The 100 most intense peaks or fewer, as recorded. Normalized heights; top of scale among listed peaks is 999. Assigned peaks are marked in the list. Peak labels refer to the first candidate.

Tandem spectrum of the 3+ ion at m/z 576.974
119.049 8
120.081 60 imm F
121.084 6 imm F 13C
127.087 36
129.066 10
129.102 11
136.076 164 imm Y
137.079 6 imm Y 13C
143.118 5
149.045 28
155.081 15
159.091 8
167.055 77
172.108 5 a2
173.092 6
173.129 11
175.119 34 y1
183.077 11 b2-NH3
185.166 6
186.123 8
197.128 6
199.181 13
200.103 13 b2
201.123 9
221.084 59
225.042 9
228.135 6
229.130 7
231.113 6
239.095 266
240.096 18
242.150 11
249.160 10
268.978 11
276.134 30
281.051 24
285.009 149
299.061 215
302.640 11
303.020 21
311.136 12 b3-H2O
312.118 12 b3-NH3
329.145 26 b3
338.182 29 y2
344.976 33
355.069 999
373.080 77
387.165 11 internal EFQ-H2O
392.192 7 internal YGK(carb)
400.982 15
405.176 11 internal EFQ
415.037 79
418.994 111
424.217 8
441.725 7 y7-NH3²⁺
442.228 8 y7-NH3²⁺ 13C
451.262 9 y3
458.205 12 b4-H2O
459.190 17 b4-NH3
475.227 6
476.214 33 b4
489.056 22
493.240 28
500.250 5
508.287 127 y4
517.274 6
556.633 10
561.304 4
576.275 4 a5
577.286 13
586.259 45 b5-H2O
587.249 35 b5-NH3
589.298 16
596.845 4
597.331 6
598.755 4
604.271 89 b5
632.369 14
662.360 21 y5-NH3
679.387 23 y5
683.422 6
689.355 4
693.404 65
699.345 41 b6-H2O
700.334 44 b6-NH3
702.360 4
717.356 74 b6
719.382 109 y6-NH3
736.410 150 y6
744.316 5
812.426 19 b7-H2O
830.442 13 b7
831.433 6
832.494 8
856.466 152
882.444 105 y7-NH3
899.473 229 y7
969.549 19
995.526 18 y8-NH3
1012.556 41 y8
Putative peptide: QAEFQILYGK(carb)GIYR - high, 90%
Mods: carbamylation on K10 | Explained intensity: 37% | Taxon: Pseudomonas aeruginosa | Neutral mass: 1727.900 Da | Order not shown by the fragments: Q1-A2

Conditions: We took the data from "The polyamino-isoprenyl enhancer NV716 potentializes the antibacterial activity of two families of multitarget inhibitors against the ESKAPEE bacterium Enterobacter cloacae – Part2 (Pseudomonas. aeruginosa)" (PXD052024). The sample was sourced from Pseudomonas aeruginosa BWHPSA046. Recorded for this sample: strain: PAO1; material: total cell lysate; extract: streptavidin enrichment of desthiobiotin-clicked proteins. The digesting enzyme was trypsin. The measurements were made on Q Exactive Plus. Fragment m/z values are singly charged equivalents where a charge could be assigned, and as recorded otherwise.